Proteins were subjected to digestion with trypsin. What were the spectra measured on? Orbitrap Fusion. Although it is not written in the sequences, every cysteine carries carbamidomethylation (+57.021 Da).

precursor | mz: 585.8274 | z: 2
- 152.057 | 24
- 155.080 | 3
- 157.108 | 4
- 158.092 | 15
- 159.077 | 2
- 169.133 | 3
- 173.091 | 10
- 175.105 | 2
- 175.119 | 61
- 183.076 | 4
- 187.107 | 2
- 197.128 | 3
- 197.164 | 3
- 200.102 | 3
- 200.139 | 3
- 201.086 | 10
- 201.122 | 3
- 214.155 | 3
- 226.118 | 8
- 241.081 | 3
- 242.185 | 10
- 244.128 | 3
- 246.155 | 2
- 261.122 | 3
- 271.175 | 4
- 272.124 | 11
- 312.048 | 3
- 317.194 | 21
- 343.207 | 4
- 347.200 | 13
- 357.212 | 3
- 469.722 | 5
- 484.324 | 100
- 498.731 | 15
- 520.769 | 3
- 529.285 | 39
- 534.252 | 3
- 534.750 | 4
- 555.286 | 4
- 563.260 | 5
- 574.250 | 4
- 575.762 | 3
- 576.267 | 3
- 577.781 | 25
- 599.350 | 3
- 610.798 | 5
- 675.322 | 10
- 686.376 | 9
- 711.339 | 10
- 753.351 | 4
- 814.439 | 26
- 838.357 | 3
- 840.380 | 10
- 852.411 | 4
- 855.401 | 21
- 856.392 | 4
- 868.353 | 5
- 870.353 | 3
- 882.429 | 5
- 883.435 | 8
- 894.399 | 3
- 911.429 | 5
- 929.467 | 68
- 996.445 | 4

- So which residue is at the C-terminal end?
  Arginine [R].

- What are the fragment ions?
  175.119 = y1, 484.324 = y4, 599.350 = y5, 686.376 = y6, 814.439 = y7, 929.467 = y8, 529.285 = y9 2+, 242.185 = b2, 357.212 = b3, 157.108 = y1-H2O, 158.092 = y1-NH3, 271.175 = y2-NH3, 520.769 = y9-NH3 2+, 169.133 = internal-PV-CO, 197.128 = internal-PV, 244.128 = internal-KD

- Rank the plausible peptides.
    IKDQSDPVIR [99%]

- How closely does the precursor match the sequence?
  Taking 585.8275 as the calculated m/z, the error equals -0.2 ppm.

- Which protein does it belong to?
  Thiamine-phosphate synthase (thiE, Q5LWJ0, Ruegeria pomeroyi), residues 31 to 40.